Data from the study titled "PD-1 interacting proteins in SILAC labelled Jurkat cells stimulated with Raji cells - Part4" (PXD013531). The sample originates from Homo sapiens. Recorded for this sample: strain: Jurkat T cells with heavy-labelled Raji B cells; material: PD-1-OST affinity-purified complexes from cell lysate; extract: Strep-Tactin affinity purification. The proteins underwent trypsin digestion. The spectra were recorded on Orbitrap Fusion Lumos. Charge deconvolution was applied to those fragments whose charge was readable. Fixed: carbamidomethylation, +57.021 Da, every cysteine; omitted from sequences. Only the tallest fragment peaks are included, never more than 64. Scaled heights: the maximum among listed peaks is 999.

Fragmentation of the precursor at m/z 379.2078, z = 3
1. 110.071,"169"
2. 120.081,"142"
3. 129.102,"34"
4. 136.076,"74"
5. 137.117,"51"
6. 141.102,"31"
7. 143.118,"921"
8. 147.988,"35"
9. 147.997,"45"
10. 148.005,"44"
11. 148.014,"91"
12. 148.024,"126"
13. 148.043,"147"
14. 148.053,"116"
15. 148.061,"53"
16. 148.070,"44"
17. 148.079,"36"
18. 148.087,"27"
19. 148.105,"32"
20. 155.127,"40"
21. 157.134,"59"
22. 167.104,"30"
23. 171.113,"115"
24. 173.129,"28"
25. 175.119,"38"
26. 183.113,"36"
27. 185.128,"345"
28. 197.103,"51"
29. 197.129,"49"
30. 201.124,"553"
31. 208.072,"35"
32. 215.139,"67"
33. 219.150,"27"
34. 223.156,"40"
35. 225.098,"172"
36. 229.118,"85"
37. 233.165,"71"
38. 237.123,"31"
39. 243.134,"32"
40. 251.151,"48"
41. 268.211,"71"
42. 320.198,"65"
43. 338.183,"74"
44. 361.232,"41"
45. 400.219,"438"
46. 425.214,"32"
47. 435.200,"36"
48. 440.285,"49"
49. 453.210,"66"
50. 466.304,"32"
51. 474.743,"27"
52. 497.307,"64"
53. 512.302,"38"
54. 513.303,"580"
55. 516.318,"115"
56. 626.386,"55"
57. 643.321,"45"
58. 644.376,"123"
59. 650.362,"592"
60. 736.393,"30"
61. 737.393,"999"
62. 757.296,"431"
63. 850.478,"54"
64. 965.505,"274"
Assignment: GLDISHISQR[Label:13C(6)15N(4)], 99%
Modifications: a heavy SILAC label on R10 | Calculated mass: 1134.6021 Da | Error: -0.5 ppm | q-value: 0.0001 | Source protein: Nuclear pore complex protein Nup93 (NUP93, Q8N1F7) | Protein positions: 68-77 | Organism: Homo sapiens | Precursor neutral mass: 1134.602 Da | Order taken from the database: G1-L2, S8-Q9
Labelled peaks:
- 110.071: Imm-H
- 143.118: a2
- 171.113: b2
- 173.129: internal IS-CO
- 183.113: internal IS-H2O
- 185.128: y1
- 197.103: internal SH-CO
- 201.124: internal IS
- 223.156: internal HI-CO
- 225.098: internal SH
- 229.118: internal LD
- 251.151: internal HI
- 338.183: internal ISH
- 400.219: y3
- 425.214: internal SHIS
- 453.210: internal DISH
- 474.743: y8-NH3 2+
- 513.303: y4
- 650.362: y5
- 736.393: b7
- 737.393: y6
- 850.478: y7
- 965.505: y8